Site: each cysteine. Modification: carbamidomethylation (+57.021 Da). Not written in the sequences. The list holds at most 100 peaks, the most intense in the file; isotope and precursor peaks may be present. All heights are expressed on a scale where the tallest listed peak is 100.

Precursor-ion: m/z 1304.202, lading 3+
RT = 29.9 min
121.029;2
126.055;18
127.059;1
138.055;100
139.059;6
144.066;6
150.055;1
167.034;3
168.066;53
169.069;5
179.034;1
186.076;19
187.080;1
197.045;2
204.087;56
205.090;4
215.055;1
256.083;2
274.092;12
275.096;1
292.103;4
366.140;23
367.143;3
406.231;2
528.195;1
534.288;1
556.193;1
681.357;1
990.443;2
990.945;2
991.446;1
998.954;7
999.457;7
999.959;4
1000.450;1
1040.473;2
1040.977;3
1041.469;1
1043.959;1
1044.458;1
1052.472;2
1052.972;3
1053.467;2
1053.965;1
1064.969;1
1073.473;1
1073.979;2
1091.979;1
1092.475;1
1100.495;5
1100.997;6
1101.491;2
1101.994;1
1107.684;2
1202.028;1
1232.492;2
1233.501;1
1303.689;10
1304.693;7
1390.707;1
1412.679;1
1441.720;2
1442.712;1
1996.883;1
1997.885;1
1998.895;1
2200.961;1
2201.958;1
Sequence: unidentified

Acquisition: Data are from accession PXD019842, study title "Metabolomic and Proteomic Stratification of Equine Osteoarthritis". This one is from Equus caballus. Sample details: material: synovial fluid; extract: native (no depletion). Proteolysis: trypsin. Instrument of acquisition: Q Exactive.